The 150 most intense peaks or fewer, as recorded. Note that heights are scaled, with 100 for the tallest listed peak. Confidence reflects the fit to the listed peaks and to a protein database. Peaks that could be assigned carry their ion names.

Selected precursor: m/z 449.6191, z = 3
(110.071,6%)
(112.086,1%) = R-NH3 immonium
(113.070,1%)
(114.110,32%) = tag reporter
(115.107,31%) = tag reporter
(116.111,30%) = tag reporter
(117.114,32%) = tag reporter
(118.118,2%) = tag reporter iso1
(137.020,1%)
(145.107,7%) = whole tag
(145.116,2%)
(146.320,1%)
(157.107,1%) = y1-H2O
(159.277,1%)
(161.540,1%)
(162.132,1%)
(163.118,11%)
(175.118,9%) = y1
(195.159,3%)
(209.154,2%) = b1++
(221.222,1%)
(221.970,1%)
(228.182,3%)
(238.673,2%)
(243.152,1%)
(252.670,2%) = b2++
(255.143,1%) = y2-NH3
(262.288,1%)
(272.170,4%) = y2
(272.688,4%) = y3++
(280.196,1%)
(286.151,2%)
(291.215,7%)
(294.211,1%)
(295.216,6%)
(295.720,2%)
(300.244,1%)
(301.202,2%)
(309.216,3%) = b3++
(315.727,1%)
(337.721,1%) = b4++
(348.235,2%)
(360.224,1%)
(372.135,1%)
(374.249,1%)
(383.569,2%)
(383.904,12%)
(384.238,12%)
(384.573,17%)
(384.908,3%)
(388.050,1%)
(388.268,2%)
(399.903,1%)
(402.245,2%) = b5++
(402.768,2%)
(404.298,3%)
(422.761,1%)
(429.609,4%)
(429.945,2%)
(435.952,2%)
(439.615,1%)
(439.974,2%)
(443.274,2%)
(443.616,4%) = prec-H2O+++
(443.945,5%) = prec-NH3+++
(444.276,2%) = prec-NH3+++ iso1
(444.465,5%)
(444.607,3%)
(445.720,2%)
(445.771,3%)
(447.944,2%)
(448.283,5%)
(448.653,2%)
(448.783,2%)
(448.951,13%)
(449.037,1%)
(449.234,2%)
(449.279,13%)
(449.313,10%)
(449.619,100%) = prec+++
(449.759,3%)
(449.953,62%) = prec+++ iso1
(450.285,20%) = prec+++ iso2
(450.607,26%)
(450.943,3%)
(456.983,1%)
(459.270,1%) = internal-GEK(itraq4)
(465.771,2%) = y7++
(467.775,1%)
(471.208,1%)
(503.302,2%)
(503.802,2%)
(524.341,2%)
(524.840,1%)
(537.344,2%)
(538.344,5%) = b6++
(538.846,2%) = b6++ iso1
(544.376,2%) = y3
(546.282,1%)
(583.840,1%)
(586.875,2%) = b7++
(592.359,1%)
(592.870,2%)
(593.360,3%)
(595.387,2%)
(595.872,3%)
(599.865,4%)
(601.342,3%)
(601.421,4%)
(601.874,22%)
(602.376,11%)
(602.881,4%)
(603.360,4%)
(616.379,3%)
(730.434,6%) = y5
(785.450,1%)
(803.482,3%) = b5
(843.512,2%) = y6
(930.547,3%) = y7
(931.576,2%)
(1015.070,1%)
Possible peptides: {"(itraq4)-K(itraq4)SLGEK(itraq4)PR": "99%"}
Mods: an iTRAQ 4-plex tag on the N-terminus, an iTRAQ 4-plex tag on K1 and an iTRAQ 4-plex tag on K6 | Molecular formula: C51[13C]9H107N16[15N]3O15 | Precursor error: -3.9 ppm | Matched intensity: 55% | Bonds covered: 7 of 7 | Protein match: Myb-binding protein 1A (MYBBP1A, Q9BQG0) | Protein positions: 626-633 | Taxon: Homo sapiens

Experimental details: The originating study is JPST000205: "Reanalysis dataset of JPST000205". Material from Homo sapiens was analysed. The sample: strain: HCT116; material: cells; health: colorectal cancer; itraq mix: metastatic clone (116, 117) vs non-metastatic parent clone (114, 115). Proteins were digested with trypsin. MS used: LTQ Orbitrap Velos.